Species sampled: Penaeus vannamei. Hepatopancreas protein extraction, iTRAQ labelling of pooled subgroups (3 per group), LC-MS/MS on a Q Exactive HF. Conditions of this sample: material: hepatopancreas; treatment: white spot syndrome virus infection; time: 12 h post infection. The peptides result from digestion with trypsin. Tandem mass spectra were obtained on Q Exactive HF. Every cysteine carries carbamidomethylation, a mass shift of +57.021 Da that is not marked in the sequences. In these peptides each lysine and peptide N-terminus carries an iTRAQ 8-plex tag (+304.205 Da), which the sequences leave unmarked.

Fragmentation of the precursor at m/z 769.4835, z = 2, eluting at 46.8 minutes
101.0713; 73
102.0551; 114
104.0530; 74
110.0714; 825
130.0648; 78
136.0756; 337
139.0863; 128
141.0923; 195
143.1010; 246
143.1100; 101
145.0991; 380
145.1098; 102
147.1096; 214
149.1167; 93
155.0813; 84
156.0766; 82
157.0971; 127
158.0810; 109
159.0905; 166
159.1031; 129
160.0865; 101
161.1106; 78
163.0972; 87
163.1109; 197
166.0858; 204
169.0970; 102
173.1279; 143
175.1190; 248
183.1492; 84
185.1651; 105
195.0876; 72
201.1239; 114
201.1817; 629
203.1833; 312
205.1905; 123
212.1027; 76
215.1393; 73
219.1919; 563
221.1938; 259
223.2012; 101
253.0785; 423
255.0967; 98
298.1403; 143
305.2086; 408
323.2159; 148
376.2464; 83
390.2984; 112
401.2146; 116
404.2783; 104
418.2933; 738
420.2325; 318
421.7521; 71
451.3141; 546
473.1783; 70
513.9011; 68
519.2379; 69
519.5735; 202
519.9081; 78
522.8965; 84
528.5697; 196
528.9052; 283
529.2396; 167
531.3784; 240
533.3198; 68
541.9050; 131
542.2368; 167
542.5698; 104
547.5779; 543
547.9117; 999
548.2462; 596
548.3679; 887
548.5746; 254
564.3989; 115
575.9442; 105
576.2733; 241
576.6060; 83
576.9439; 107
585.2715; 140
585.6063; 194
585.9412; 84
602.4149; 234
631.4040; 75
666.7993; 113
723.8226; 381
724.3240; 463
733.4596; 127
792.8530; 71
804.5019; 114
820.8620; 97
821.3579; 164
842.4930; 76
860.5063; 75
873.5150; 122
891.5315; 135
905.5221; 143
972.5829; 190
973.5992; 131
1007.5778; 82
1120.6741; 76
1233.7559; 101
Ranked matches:
- ILAMASVPK, secure
Theoretical neutral mass: 1536.9523 Da
Mass error: +0.1 ppm
Explained intensity: 21%
Cleavages seen: 8 of 8
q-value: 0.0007
Protein match: Alanine--tRNA ligase (C7M84_024675, A0A3R7PZK5)
Protein positions: 926-934
Taxon: Penaeus vannamei
Precursor neutral mass: 1536.952 Da
Order not shown by the fragments: none
Peak identities: 548.37 = y_2; 418.29 = b_1; 451.31 = y_1; 305.21 = tag ion; 531.38 = b_2; 602.41 = b_3; 972.58 = b_7-H2O; 891.53 = b_6; 733.46 = b_4; 873.52 = b_6-H2O; 804.50 = b_5; 390.30 = a_1; 1007.58 = y_7; 1120.67 = y_8; 104.05 = imm M